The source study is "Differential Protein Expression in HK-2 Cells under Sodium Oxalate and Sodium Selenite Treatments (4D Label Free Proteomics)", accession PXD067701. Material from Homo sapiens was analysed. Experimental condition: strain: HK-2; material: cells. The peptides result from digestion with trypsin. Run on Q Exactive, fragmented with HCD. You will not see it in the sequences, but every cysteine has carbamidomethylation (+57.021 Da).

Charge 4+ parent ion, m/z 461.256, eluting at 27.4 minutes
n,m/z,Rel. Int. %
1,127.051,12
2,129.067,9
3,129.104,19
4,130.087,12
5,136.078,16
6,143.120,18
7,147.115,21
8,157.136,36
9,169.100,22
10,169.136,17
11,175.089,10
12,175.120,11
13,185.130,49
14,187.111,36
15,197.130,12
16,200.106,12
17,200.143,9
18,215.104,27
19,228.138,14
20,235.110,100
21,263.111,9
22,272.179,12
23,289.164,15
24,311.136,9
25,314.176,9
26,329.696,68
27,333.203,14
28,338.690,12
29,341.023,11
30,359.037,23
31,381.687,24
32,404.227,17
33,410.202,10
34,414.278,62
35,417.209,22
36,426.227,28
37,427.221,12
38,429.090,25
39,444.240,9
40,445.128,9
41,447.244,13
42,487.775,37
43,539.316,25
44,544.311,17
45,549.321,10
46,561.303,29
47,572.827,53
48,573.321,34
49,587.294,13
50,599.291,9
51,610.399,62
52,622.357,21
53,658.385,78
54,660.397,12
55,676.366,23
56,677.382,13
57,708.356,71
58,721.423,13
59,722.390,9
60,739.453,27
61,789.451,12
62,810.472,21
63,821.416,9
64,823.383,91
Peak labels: 175.120 [y(1)+], 289.164 [y(3)+], 338.690 [y(6)++], 426.227 [y(4)+], 487.775 [y(9)++], 539.316 [y(5)+], 544.311 [y(10)++], 572.827 [y(11)++], 599.291 [b(6)+], 622.357 [y(12)++], 676.366 [y(6)+], 789.451 [y(7)+]
Suggested sequence: GDVQAQVGLGQLHLHGGR (confidence 0.90)
PTMs: none
Formula: C78H128N28O24
Intensity explained: 17%
Backbone bonds with an ion: 10 of 17
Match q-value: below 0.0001
Protein: Protein sel-1 homolog 1 (SEL1L, Q9UBV2)
Protein's organism: Homo sapiens
Order taken from the database: G1-Q6, G10-Q11